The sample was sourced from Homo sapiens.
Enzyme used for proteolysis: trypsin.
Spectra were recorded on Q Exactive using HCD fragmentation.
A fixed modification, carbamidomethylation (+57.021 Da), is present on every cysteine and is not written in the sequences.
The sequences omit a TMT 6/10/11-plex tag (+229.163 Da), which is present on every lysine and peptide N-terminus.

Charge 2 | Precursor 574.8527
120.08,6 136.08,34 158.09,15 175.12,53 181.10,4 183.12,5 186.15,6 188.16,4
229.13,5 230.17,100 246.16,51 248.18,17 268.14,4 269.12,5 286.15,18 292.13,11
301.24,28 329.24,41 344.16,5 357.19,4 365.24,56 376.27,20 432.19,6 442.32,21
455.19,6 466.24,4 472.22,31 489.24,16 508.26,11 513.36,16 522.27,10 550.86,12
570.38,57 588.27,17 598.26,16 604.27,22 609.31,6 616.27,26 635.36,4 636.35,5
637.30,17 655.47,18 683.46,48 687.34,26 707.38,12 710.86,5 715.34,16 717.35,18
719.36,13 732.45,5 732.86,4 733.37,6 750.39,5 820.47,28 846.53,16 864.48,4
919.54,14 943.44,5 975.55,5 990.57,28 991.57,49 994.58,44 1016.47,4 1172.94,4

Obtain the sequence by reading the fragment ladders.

The precursor has m/z 574.8527 and charge 2+, which gives a neutral mass of 1147.691 Da.

y ions, from the C-terminus, starting at water plus a proton (19.018):
y1 175.12: +156.10 = R
y3 466.24: +291.12 = maybe Q + Y; order not shown
y5 636.35: +170.11 = maybe A + V, or G + L/I; order not shown
y6 707.38: +71.03 = A
y7 820.47: +113.09 = L/I
Between the last y ion and the whole peptide (MH+): 328.23 = V with the terminal +229.16

Starting from a proton (1.007), the b series reads from the N-terminus:
b1 329.24: +328.23 = V with the terminal +229.16
b2 442.32: +113.08 = L/I
b3 513.36: +71.04 = A
b4 570.38: +57.02 = G
b5 683.46: +113.08 = L/I
b6 846.53: +163.07 = Y
From the last b ion up to MH+ less water: 284.16 = maybe Q + R; order not shown

Joining the ladders at b 846.53 and y 175.12: 128.06 = Q

The peptide VIAGLYQR is the match, with a theoretical mass of 1147.692 Da. The masses do not tell L from I, so that choice is not read from the ladders.

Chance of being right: 99%
Ion assignments: 230.17 = cleaved tag | 570.38 = b4 | 175.12 = y1 | 683.46 = b5 | 329.24 = b1 | 136.08 = Y immonium | 301.24 = a1 | 820.47 = y7 | 442.32 = b2 | 286.15 = y2-NH3 | 655.47 = a5 | 513.36 = b3 | 846.53 = b6 | 158.09 = y1-NH3 | 707.38 = y6 | 636.35 = y5 | 466.24 = y3